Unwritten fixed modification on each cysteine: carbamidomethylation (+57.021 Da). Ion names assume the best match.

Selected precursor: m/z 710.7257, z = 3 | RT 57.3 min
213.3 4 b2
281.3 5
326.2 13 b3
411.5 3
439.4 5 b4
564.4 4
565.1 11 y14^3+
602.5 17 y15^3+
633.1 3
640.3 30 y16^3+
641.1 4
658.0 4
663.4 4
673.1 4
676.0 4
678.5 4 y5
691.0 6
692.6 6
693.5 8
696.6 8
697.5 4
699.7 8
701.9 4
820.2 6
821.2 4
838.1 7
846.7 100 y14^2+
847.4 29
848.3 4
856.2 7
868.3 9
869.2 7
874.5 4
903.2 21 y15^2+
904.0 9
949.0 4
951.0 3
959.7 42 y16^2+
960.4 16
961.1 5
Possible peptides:
  IVILPSDHLETPHFEVQR 0.90
Molecular formula: C97H152N26O28 | Monoisotopic mass: 2129.1269 Da | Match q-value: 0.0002 | Measured neutral mass: 2129.155 Da | Order taken from the database: I1-V2, P5-H13, F14-R18

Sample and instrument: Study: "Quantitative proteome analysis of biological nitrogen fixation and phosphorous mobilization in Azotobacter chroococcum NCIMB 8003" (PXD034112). Recorded for this sample: organism: Azotobacter chroococcum; strain: NCIMB 8003; material: cells. Cleaved with trypsin. Mass spectrometer Orbitrap Fusion, fragmentation CID. Fragments were measured at unit resolution, so match them within 0.5 m/z.